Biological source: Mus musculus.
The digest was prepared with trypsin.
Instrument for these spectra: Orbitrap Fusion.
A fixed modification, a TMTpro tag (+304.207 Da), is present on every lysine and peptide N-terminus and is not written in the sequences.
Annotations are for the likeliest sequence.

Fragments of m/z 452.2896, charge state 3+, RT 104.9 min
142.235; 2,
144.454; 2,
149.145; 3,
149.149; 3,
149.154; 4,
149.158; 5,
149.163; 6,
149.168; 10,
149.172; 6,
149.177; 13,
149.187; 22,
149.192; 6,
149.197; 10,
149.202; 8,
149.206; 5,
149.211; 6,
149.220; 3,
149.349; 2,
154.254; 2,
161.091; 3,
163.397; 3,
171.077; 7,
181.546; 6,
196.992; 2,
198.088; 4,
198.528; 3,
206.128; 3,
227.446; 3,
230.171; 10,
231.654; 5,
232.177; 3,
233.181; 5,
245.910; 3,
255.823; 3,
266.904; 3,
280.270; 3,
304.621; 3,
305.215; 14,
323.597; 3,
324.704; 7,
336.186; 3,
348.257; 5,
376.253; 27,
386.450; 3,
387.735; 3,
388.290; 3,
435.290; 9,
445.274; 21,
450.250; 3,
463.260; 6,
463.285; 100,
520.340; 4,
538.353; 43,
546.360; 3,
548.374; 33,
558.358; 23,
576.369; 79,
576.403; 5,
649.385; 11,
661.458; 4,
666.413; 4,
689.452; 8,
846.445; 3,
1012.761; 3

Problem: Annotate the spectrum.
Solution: 538.353 y2 +SK, 666.413 y3 +Q, 376.253 b1 +A, 463.285 b2 +S, 576.369 b3 +L, 689.452 b4 +L, 520.340 y2-18, 649.385 y3-17, 324.704 y3-18^2+, 445.274 b2-18, 558.358 b3-18, 348.257 a1, 435.290 a2, 548.374 a3, 661.458 a4, 305.215 intact tag

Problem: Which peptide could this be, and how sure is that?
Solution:
- ASLLQSK	90%

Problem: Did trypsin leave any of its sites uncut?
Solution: No, none.